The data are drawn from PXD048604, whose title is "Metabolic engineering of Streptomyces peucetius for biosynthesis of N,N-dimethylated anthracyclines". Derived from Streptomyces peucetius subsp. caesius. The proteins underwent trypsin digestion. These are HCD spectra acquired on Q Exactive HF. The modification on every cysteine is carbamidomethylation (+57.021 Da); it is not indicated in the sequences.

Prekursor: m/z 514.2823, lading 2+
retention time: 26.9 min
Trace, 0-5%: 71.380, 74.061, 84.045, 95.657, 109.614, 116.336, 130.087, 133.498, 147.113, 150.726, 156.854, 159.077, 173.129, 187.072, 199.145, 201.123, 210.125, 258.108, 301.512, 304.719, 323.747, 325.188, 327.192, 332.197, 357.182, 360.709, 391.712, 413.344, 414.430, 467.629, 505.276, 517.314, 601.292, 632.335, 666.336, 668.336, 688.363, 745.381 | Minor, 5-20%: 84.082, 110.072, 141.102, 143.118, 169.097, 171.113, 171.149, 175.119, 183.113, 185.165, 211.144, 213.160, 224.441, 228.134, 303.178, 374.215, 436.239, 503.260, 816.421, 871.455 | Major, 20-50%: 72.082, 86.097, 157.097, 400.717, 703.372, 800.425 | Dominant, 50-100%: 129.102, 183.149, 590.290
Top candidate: GVAPISEAAGR (99%)
PTMs: none
Formula: C43H74N14O15
Calculated monoisotopic mass: 1026.5458 Da
Mass error: +4.1 ppm
Bonds covered: 8 of 10
From protein: DNA-directed RNA polymerase subunit beta' (rpoC, A0ABY6I9X6)
Organism: Streptomyces peucetius
Order not shown by the fragments: G1-V2, A9-G10
Peaks accounted for: y6+ = 590.290 | int PI-CO = 183.149 | a2+ = 129.102 | b2+ = 157.097 | y8++ = 400.717 | imm L/I = 86.097 | y8+ = 800.425 | y7+ = 703.372 | imm V = 72.082 | int PI = 211.144 | int VA-CO = 143.118 | b3+ = 228.134 | int AP = 169.097 | y4+ = 374.215 | y1+ = 175.119 | int IS-H2O = 183.113 | int AP-CO = 141.102 | y5+ = 503.260 | y3+ = 303.178 | int VA = 171.113 | y9++ = 436.239 | int IS-CO = 173.129 | b4+ = 325.188 | p-H2O++ = 505.276 | int IS = 201.123 | y8-H2O++ = 391.712 | b3-H2O+ = 210.125 | imm E-H2O = 84.045